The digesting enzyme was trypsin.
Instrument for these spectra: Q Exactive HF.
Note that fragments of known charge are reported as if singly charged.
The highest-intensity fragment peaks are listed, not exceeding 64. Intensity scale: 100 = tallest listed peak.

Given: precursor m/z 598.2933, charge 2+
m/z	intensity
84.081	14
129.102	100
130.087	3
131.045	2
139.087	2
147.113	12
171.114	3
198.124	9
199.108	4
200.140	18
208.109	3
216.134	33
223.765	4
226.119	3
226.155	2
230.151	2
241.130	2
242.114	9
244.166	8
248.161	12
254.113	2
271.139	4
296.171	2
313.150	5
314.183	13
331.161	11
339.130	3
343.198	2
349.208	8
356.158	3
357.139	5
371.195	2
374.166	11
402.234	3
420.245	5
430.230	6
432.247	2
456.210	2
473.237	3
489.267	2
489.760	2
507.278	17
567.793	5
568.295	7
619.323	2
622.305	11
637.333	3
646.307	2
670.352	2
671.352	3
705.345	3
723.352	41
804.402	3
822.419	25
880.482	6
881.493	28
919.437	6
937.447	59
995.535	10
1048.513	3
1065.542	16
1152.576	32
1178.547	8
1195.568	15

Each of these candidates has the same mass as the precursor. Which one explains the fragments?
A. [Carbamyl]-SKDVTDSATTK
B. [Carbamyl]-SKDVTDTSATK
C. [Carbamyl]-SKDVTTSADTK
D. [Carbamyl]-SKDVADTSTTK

Candidate A.

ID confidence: fairly confident, 90%
Fragment matches: K-17 immonium (84.081); y(1)-18 (129.102); y(1)-17 (130.087); b(1) (131.045); y(1) (147.113); y(2)-18 (230.151); b(2)-18 (241.130); b(2)-17 (242.114); y(2) (248.161); int(KDV) (343.198); y(3) (349.208); b(3)-18 (356.158); b(3)-17 (357.139); b(3) (374.166); y(4)-18 (402.234); y(4) (420.245); b(4)-17 (456.210); b(4) (473.237); y(5)-18 (489.267); y(5) (507.278); y(6) (622.305); y(7)-18 (705.345); y(7) (723.352); y(8) (822.419); y(9)-18 (919.437); y(9) (937.447); y(10)-17 (1048.513); y(10) (1065.542)